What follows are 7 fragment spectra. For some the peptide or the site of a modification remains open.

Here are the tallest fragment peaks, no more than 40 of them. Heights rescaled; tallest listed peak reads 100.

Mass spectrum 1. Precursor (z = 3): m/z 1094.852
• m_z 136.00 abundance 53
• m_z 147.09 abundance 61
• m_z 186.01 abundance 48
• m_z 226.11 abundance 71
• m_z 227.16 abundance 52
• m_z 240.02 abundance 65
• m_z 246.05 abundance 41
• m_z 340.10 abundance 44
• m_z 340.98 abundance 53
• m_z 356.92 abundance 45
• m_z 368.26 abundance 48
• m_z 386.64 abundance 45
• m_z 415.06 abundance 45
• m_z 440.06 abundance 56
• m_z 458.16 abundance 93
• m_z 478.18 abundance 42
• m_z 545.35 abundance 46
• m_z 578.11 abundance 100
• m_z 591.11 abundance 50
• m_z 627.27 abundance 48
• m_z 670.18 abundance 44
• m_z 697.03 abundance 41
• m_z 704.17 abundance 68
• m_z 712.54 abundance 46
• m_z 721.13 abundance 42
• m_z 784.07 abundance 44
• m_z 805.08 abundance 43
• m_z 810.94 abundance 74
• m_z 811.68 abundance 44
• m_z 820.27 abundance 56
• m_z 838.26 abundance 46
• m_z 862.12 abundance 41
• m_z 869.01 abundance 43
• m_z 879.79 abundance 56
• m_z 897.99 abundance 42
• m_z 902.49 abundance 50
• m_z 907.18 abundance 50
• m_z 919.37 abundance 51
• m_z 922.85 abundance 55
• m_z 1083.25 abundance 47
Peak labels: nothing assigned
Match: unknown

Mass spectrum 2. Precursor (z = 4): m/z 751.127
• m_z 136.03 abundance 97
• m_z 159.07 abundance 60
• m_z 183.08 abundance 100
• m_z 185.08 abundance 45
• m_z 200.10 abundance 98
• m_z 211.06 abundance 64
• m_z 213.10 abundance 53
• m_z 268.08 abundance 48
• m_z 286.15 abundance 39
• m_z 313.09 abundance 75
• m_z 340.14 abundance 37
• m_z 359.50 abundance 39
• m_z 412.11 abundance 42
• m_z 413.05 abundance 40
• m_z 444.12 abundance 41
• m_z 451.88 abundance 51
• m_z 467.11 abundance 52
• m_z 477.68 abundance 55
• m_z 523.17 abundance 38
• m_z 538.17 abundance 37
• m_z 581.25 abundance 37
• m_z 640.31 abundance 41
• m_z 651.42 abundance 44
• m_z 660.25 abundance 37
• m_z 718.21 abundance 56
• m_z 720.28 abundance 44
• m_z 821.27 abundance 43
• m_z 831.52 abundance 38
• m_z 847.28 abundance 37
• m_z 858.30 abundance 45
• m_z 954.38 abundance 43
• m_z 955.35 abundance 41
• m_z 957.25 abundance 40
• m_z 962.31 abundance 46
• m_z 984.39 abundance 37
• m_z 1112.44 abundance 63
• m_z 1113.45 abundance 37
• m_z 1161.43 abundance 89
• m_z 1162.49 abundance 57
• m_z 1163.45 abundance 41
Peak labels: nothing assigned
Match: no reliable match

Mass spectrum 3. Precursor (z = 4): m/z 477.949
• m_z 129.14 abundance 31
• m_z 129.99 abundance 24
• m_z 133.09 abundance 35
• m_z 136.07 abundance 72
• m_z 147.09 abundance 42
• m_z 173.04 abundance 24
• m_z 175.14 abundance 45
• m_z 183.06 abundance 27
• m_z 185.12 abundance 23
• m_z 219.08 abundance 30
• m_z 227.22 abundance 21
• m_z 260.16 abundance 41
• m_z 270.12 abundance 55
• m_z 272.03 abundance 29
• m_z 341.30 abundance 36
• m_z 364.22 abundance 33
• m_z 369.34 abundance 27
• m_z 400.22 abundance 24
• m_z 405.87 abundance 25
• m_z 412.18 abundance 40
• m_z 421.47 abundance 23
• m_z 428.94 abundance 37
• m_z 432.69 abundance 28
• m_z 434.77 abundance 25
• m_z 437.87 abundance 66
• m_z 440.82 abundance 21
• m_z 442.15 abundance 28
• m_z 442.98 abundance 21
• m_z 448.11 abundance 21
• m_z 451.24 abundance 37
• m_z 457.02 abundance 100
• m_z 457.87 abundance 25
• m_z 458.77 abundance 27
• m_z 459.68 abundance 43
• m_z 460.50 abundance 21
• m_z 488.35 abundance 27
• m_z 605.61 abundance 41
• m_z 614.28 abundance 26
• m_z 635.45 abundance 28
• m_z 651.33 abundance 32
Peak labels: nothing assigned
Match: no reliable match

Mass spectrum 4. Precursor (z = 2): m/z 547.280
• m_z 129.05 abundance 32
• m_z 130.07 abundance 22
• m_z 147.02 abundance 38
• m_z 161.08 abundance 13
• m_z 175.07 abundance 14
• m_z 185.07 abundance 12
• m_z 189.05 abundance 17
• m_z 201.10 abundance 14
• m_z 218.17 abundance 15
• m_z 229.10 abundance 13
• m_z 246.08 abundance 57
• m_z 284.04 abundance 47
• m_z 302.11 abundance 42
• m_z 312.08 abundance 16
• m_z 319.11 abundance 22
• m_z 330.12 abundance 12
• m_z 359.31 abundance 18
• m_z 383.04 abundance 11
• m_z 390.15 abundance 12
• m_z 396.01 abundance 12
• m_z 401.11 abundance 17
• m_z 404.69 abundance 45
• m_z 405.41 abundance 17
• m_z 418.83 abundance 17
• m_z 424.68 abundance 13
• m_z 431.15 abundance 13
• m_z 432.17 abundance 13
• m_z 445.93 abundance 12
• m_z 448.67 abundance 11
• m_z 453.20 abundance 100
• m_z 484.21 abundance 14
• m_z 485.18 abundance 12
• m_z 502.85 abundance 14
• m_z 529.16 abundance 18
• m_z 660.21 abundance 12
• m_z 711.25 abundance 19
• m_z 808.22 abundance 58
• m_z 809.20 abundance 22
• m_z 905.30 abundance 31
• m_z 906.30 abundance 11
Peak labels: nothing assigned
Match: not identified

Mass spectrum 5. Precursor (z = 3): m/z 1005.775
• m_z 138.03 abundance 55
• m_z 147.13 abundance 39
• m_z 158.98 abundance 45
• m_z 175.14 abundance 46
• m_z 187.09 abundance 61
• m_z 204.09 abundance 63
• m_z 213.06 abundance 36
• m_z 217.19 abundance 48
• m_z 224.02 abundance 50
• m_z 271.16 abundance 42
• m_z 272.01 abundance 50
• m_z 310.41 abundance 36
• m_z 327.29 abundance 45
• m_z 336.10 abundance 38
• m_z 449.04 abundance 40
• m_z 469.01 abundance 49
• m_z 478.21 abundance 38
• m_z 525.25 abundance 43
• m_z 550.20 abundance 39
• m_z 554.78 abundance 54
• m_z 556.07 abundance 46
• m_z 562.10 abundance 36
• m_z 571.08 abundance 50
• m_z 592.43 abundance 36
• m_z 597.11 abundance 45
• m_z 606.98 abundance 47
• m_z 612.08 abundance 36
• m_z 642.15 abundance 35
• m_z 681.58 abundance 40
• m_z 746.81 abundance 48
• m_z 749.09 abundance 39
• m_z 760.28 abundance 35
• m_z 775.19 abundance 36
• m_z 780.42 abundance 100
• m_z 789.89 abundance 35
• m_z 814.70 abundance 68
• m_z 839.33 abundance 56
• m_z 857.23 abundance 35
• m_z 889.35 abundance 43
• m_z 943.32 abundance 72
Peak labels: nothing assigned
Match: no reliable match

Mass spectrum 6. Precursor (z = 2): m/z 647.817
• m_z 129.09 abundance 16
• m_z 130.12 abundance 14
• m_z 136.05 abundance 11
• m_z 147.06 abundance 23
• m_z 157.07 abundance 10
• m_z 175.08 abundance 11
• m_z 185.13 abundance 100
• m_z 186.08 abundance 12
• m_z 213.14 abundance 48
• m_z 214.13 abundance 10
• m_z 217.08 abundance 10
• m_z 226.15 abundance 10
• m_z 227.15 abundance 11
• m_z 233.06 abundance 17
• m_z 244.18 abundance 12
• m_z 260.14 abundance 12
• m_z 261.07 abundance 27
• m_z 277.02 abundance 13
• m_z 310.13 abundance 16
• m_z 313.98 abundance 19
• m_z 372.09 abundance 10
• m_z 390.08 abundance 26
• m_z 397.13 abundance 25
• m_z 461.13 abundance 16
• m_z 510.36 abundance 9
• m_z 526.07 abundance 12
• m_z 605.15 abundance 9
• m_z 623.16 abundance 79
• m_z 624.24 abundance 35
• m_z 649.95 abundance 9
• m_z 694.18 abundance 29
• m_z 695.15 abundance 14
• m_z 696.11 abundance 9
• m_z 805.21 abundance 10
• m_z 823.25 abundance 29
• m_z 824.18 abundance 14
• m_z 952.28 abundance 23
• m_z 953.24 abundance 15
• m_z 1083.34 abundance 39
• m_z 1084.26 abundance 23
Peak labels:
y1 +K: 147.06
y3 +NE: 390.08
b2 +LV: 213.14
y1-H2O: 129.09
y3-H2O: 372.09
b4-H3PO4: 397.13
b6-H3PO4: 623.16
a2: 185.13
Match: LVTT[+79.9663]EPAINEK
Match confidence: more likely than not
Lower-ranked matches: LVT[+79.9663]TEPAINEK [less likely]
The fragments leave the site open.
Taxon: Mus musculus

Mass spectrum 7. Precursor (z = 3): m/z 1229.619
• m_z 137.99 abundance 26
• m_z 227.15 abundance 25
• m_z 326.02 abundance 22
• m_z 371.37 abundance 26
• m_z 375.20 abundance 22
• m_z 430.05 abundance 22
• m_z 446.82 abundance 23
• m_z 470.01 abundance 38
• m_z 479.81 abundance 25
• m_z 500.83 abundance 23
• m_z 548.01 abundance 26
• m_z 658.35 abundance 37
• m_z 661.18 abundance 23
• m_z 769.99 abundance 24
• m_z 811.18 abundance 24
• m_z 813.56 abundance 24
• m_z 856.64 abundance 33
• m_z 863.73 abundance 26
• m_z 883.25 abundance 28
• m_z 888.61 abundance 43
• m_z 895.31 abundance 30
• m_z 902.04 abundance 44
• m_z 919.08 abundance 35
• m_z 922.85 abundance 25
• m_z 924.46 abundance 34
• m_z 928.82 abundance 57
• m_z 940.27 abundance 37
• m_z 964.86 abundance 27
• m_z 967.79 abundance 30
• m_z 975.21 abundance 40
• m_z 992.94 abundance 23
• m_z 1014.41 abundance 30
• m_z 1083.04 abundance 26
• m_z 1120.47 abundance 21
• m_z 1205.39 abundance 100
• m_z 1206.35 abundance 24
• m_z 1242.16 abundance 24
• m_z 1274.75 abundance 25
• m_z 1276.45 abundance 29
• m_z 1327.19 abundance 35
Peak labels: nothing assigned
Match: not identified

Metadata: Source species: Mus musculus. Measured on Orbitrap Fusion Lumos. Fragment m/z values are accurate only to about 0.5.